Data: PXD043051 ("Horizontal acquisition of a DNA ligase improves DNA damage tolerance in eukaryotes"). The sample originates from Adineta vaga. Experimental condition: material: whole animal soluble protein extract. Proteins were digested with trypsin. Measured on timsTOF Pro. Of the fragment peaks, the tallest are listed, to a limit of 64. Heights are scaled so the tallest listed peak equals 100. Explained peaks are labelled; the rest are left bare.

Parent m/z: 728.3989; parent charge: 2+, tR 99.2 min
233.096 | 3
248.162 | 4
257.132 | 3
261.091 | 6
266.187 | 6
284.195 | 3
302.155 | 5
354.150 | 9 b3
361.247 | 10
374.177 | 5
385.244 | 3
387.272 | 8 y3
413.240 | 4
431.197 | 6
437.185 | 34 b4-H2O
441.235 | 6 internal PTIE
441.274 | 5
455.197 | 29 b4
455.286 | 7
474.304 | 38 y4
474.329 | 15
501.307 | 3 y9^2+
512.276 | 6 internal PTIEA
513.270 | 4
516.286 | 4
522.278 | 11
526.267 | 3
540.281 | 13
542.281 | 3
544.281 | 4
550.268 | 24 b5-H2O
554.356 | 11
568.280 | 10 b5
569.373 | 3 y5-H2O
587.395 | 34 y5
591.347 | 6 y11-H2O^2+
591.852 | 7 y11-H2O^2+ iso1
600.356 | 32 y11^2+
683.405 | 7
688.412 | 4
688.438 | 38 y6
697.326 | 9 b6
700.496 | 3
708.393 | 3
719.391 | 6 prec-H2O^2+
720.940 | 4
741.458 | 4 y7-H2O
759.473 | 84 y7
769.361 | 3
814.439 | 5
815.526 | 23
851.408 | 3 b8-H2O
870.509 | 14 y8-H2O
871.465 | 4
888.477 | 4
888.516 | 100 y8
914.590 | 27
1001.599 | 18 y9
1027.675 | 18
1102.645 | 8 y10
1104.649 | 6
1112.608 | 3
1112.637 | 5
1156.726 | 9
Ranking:
  C[Pyro-carbamidomethyl]LPTIEATLSLVR | outside chance
  C[Pyro-carbamidomethyl]LPTLEATISLVR | outside chance